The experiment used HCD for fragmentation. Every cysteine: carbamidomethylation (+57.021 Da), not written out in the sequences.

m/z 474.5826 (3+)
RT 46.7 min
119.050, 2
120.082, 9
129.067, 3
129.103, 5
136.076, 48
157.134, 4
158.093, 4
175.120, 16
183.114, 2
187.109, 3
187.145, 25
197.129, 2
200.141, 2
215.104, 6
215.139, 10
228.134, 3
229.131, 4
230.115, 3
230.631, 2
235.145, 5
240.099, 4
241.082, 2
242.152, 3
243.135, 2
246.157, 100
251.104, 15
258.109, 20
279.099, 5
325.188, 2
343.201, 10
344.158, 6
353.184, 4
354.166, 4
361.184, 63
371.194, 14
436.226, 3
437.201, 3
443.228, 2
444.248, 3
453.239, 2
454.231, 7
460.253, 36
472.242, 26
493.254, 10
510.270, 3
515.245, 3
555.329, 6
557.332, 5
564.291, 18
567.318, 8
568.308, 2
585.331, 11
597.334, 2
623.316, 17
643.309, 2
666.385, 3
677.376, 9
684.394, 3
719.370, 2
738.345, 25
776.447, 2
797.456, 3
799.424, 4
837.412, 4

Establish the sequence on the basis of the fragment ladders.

Precursor record: m/z 474.5826 | charge 3+ | neutral mass 1420.726 Da.

The y series is read from the C-terminus and starts from water plus a proton (19.018):
y1 175.120: +156.102 = R
y2 246.157: +71.037 = A
y3 361.184: +115.027 = tentatively D
y4 460.253: +99.069 = V
y5 623.316: +163.063 = Y
y6 738.345: +115.029 = D
y7 837.412: +99.067 = V
Taking the last y ion from MH+ leaves 584.32 = a gap, left open

Reading from the N-terminal end, the b series starts at a proton (1.007):
b2 215.139: +214.132 = possibly L/I + T (order not shown)
b3 343.201: +128.062 = Q
b4 472.242: +129.041 = E
b5 585.331: +113.089 = L/I
b6 684.394: +99.063 = V
b7 799.424: +115.030 = D

The steps fix [214.132 Da]QELVDYV[115.027 Da]AR, where a mass stands for residues that they leave open. L = Leu or Ile.

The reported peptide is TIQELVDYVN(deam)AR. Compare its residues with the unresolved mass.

214.132 = TI (calculated 214.132)
115.027 = N(deam) (calculated 115.027)
Peptide mass: 1420.720 Da (calculated).

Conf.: confident
Annotation:
* 136.076 = imm Y
* 158.093 = y1-17
* 175.120 = y1
* 187.109 = internal VD-28
* 187.145 = a2
* 197.129 = b2-18
* 215.104 = internal VD
* 215.139 = b2
* 229.131 = y2-17
* 230.115 = internal QE-28
* 230.631 = y4^2
* 240.099 = internal QE-18
* 242.152 = internal IQ
* 243.135 = internal EL
* 246.157 = y2
* 251.104 = internal DY-28
* 258.109 = internal QE
* 279.099 = internal DY
* 325.188 = b3-18
* 343.201 = b3
* 344.158 = y3-17
* 353.184 = internal IQE-18
* 361.184 = y3
* 371.194 = internal IQE
* 443.228 = y4-17
* 444.248 = a4
* 454.231 = b4-18
* 460.253 = y4
* 472.242 = b4
* 557.332 = a5
* 567.318 = b5-18
* 585.331 = b5
* 623.316 = y5
* 666.385 = b6-18
* 684.394 = b6
* 738.345 = y6
* 799.424 = b7
* 837.412 = y7